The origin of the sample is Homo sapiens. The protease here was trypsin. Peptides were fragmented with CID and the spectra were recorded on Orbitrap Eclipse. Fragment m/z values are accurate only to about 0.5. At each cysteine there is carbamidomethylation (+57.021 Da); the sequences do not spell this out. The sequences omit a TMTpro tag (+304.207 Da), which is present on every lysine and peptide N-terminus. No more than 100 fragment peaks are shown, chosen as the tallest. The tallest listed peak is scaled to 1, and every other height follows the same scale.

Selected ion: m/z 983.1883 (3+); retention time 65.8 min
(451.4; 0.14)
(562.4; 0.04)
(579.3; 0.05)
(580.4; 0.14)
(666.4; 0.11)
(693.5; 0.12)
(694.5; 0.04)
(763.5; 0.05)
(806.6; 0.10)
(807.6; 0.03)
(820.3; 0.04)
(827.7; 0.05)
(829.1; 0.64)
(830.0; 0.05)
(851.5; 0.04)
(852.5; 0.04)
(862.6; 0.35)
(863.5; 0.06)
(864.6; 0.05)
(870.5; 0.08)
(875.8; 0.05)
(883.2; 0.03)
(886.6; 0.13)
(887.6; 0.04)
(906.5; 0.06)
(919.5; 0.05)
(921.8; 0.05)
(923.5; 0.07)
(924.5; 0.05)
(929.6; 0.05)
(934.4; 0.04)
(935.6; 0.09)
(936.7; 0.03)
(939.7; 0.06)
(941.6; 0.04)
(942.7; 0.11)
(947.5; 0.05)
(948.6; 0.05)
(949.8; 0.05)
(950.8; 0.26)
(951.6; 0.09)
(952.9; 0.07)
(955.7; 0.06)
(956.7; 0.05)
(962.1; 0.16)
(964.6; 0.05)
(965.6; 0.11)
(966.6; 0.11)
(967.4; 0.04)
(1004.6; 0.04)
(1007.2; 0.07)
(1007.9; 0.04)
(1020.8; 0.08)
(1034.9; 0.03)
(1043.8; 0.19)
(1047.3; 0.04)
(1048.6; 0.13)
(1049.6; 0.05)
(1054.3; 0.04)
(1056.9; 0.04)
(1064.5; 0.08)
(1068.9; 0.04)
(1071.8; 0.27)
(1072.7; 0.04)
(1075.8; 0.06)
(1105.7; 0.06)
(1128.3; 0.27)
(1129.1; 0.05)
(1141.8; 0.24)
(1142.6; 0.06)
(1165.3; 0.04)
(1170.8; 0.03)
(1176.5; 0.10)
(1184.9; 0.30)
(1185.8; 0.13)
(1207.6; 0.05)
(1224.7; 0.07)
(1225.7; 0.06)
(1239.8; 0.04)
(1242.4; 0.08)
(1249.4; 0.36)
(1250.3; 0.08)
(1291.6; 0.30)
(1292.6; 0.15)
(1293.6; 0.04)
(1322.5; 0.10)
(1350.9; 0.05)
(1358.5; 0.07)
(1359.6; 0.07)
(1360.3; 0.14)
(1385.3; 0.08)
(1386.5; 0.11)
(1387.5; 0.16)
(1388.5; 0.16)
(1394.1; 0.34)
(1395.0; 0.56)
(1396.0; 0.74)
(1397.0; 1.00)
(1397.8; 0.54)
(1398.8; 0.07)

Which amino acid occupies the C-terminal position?
Lysine (K)

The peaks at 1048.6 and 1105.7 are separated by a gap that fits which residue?
The gap is 57.1, which matches glycine (G), residue mass 57.0.

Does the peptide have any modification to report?
No, there is none to report.

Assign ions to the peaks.
- 451.4: y1+
- 580.4: y2+
- 693.5: y3+
- 806.6: y4+
- 935.6: y5+
- 1064.5: y6+
- 1224.7: y7+
- 829.1: y8++
- 886.6: y9++
- 950.8: y11++
- 1043.8: y12++
- 1141.8: y14++
- 1242.4: y16++
- 579.3: b2+
- 666.4: b3+
- 763.5: b4+
- 1048.6: b6+
- 1105.7: b7+
- 1291.6: b9+
- 942.7: b11++
- 1071.8: b13++
- 1128.3: b14++
- 1184.9: b15++
- 1249.4: b16++
- 1207.6: y7-NH3+
- 862.6: b10++ or b5+
- 694.5: y3+ isotope
- 807.6: y4+ isotope
- 936.7: y5+ isotope
- 1049.6: b6+ isotope
- 1225.7: y7+ isotope
- 1292.6: b9+ isotope

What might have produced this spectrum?
CNSPVWGADKCEELLEK [0.99]

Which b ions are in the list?
b2, b3, b4, b6, b7, b9, b11, b13, b14, b15 and b16.

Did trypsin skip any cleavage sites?
It contains 1, located after K10.

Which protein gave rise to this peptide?
Core histone macro-H2A.1 (MACROH2A1, O75367), residues 273 to 289.